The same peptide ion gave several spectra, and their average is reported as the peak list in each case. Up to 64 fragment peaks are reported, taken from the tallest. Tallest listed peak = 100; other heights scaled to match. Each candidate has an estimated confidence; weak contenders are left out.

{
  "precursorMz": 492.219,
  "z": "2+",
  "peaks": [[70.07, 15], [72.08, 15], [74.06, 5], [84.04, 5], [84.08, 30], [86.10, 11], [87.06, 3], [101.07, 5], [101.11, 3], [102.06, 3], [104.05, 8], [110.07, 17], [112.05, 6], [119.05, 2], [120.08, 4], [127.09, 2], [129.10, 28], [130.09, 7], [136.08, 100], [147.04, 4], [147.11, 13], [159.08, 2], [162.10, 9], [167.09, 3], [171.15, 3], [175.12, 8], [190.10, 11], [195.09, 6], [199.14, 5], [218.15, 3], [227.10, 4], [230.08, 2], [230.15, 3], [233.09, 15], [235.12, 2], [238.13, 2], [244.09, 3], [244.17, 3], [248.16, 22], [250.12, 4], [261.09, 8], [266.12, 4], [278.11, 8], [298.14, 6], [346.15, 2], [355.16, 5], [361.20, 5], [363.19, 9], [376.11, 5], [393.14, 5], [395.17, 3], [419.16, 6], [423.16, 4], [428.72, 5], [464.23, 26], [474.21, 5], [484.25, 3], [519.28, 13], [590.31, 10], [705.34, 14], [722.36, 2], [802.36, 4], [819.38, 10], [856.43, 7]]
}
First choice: YN[Deamidated]DAGVDTK
Match confidence: 0.99
Modified residues: deamidation on N2; Chemical formula: C41H62N10O18; Calculated mass: 982.4244 Da; Explained intensity: 52%
What each peak is:
147.11,y1
248.16,y2
363.19,y3
519.28,y5
590.31,y6
705.34,y7
129.10,y1-H2O
130.09,y1-NH3
230.15,y2-H2O
802.36,y8-H2O
261.09,b2-H2O
376.11,b3-H2O
244.09,DAG internal
72.08,imm. V
74.06,imm. T
84.08,imm. K-NH3
101.11,imm. K
136.08,imm. Y

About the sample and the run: Organism of origin: Escherichia coli. Precursor fragmentation: HCD.